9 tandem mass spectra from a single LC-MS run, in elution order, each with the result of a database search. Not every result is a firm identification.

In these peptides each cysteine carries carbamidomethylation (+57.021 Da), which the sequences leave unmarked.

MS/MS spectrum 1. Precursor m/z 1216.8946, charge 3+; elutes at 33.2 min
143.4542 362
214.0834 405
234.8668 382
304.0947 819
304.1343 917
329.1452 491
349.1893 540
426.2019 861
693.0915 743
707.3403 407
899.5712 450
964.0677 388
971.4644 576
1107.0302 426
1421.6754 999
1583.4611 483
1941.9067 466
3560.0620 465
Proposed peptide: SSGPPPPSGSSGNEAGAGAAAPASQHPMTGTGAVQTEAMK
Confidence in the match: 60%
Identified fragments:
m/z 214.0834: b3-H2O
m/z 329.1452: b4
m/z 349.1893: y3
m/z 426.2019: b5
m/z 707.3403: b8
m/z 971.4644: y19²⁺
m/z 1421.6754: y14
m/z 1941.9067: y19

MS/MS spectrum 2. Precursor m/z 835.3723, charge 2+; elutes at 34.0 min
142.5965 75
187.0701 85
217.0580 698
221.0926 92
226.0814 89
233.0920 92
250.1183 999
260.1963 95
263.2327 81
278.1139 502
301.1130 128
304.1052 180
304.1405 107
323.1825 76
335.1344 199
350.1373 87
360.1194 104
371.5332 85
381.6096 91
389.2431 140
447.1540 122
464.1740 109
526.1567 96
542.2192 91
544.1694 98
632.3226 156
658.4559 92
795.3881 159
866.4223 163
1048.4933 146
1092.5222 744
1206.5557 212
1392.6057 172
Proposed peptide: NYGENPEAYNEELK
Confidence in the match: 99%
Identified fragments:
m/z 187.0701: int. GE
m/z 221.0926: int. YG
m/z 250.1183: a2
m/z 260.1963: y2
m/z 278.1139: b2
m/z 301.1130: int. GEN
m/z 335.1344: b3
m/z 389.2431: y3
m/z 447.1540: b4-NH3
m/z 464.1740: b4
m/z 632.3226: y5
m/z 795.3881: y6
m/z 866.4223: y7
m/z 1092.5222: y9
m/z 1206.5557: y10
m/z 1392.6057: y12

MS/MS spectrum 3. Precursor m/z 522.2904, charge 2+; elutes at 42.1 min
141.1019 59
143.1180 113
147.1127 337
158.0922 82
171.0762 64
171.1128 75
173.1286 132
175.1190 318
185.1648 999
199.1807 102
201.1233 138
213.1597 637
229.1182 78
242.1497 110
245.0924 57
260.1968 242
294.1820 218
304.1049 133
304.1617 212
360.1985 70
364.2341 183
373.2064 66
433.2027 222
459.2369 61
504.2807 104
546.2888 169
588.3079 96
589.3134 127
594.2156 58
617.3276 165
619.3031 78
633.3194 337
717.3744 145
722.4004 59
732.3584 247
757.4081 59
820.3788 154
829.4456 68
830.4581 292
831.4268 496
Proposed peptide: VIVDALEER
Confidence in the match: 99%
Identified fragments:
m/z 158.0922: y1-NH3
m/z 175.1190: y1
m/z 185.1648: a2
m/z 213.1597: b2
m/z 304.1617: y2
m/z 433.2027: y3
m/z 546.2888: y4
m/z 617.3276: y5
m/z 722.4004: b7-H2O
m/z 732.3584: y6
m/z 831.4268: y7

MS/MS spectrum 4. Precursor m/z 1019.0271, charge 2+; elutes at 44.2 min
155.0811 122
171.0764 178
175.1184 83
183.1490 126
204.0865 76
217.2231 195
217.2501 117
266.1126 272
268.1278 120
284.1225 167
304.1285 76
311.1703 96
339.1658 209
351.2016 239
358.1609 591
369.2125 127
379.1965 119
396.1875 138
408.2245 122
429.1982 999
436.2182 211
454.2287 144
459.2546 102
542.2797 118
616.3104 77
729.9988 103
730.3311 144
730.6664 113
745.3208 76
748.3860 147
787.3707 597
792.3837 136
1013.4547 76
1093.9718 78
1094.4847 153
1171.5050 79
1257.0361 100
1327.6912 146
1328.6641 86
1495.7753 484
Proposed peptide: [+42.0106]-SEVALPAPAASTSPEKPSAGK
Confidence in the match: 90%
Identified fragments:
m/z 311.1703: int. APAA
m/z 358.1609: b3
m/z 408.2245: int. PAPAA
m/z 429.1982: b4
m/z 459.2546: y5
m/z 542.2797: b5
m/z 748.3860: y16²⁺
m/z 1327.6912: y14
m/z 1495.7753: y16

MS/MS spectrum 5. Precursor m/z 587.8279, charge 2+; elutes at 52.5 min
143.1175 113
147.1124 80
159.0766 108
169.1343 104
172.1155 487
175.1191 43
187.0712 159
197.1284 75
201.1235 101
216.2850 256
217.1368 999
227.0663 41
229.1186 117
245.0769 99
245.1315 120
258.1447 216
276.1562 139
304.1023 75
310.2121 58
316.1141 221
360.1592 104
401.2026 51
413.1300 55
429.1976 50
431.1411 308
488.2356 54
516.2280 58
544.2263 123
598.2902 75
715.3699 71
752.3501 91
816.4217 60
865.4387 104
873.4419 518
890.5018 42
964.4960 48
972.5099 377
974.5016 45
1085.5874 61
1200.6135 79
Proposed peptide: IPVLYGEVER
Confidence in the match: 90%
Identified fragments:
m/z 175.1191: y1
m/z 310.2121: b3
m/z 752.3501: y6
m/z 865.4387: y7
m/z 964.4960: y8

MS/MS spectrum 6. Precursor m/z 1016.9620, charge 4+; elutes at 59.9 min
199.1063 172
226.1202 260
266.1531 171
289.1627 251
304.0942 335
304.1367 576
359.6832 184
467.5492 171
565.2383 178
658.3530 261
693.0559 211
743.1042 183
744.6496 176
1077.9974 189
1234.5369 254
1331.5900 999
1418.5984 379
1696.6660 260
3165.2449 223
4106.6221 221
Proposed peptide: QSPDHPTVGAGMLHITENGPTEVDYSPSDMQDSSLSHK
Confidence in the match: 60%
Identified fragments:
m/z 565.2383: b5
m/z 658.3530: y6
m/z 1234.5369: y11
m/z 1331.5900: y12

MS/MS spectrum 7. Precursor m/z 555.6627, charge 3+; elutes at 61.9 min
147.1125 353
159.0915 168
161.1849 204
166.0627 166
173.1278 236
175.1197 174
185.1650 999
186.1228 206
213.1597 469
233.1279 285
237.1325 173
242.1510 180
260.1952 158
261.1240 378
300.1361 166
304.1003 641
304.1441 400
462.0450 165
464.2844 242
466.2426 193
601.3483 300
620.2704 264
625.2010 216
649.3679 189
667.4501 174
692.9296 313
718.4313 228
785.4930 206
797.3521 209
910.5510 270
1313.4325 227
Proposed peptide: VLLGKDEPLVHVFAK
Confidence in the match: 90%
Identified fragments:
m/z 147.1125: y1
m/z 185.1650: a2
m/z 213.1597: b2
m/z 464.2844: y4
m/z 601.3483: y5
m/z 910.5510: y8

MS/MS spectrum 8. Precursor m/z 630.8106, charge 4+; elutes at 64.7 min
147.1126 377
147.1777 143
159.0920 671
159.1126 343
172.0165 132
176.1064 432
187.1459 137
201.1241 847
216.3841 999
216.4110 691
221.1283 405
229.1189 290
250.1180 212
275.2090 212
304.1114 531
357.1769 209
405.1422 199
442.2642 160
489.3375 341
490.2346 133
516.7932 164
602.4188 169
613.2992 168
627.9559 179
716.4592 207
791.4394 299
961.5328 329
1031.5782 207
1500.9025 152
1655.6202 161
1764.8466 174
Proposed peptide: FTDDDRTDHLSWEWNLTIKK
Confidence in the match: 90%
Identified fragments:
m/z 147.1126: y1
m/z 159.0920: immonium W
m/z 221.1283: a2
m/z 275.2090: y2
m/z 442.2642: int. NLTI
m/z 489.3375: y4
m/z 602.4188: y5
m/z 716.4592: y6
m/z 1031.5782: y8

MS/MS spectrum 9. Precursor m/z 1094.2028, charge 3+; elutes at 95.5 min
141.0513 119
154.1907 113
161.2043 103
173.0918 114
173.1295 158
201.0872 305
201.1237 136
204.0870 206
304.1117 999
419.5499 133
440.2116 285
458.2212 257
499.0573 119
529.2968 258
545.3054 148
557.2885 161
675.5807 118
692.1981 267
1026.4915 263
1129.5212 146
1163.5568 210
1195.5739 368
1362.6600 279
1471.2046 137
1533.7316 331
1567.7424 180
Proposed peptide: AEVTGVGYNPFGEVIVDGDVVHGFYNPSVSR
Confidence in the match: 90%
Identified fragments:
m/z 173.0918: a2
m/z 201.0872: b2
m/z 201.1237: int. VT
m/z 440.2116: b5-H2O
m/z 458.2212: b5
m/z 529.2968: a6
m/z 545.3054: y5
m/z 557.2885: b6
m/z 1026.4915: y9
m/z 1163.5568: y10
m/z 1195.5739: y22²⁺
m/z 1362.6600: y25²⁺
m/z 1533.7316: b15

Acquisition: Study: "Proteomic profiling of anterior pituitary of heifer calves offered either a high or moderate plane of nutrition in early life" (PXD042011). The sample was prepared from Bos taurus. Frozen pituitary tissue was bead-homogenised and the protein extracted, then digested with the PreOmics iST kit. Label-free LC-MS/MS used an M-Class UPLC coupled to a Q Exactive HF-X in random order. Proteins were quantified with MaxQuant. Conditions of this sample: material: anterior pituitary; time: 21 weeks of age. Protein cleavage by trypsin. The technique used to fragment the peptides was HCD.